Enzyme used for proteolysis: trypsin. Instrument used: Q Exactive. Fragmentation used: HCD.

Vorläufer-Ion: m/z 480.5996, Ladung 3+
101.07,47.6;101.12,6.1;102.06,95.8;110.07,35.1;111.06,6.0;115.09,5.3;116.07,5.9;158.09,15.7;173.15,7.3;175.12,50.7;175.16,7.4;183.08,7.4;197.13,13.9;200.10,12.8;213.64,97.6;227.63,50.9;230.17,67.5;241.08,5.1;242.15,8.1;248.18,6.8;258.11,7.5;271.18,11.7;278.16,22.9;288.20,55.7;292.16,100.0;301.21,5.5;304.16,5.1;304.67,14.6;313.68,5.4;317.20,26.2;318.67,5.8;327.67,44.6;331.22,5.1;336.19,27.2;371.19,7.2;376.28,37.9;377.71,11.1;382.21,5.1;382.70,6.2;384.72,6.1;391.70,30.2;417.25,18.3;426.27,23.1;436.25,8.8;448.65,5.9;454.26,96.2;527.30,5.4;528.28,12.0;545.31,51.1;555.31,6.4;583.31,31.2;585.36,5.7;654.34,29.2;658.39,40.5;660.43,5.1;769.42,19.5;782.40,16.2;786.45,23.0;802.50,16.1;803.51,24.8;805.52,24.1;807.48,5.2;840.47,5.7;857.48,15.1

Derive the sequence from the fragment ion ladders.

Converting the precursor at m/z 480.5996 (3+) to neutral mass gives 1438.777 Da.

The y series is read from the C-terminus and starts from water plus a proton (19.018):
y1 175.12: +156.10 = R
y2 288.20: +113.08 = L/I
y3 417.25: +129.05 = E
y4 545.31: +128.06 = Q
y5 658.39: +113.08 = L/I
y6 786.45: +128.06 = Q
y7 857.48: +71.03 = A
Gap between the last y ion and the whole peptide (MH+): 582.30 = a gap, left open

We read the b series from the N-terminus, starting from a proton (1.007):
b1 317.20: +316.19 = S with the terminal +229.16
b2 454.26: +137.06 = H
b3 583.31: +129.05 = E
b4 654.34: +71.03 = A
b5 782.40: +128.06 = Q

This spectrum was matched to (tmt)-SHEAQIQELR, which has a computed mass of 1438.773 Da. The ladders do not distinguish L from I.

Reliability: 99%
Labelled peaks: 101.07 (imm. Q); 102.06 (imm. E); 110.07 (imm. H); 158.09 (y1-NH3); 175.12 (y1); 200.10 (int(AQ)); 227.63 (b2++); 230.17 (whole tag); 242.15 (int(QI)); 258.11 (int(QE)); 271.18 (y2-NH3); 288.20 (y2); 292.16 (b3++); 317.20 (b1); 318.67 (b4-H2O++); 327.67 (b4++); 371.19 (int(IQE)); 382.70 (b5-H2O++); 384.72 (y6-H2O++); 391.70 (b5++); 417.25 (y3); 426.27 (a2); 436.25 (b2-H2O); 454.26 (b2); 527.30 (y4-H2O); 528.28 (y4-NH3); 545.31 (y4); 555.31 (a3); 583.31 (b3); 654.34 (b4); 658.39 (y5); 769.42 (y6-NH3); 782.40 (b5); 786.45 (y6); 840.47 (y7-NH3); 857.48 (y7)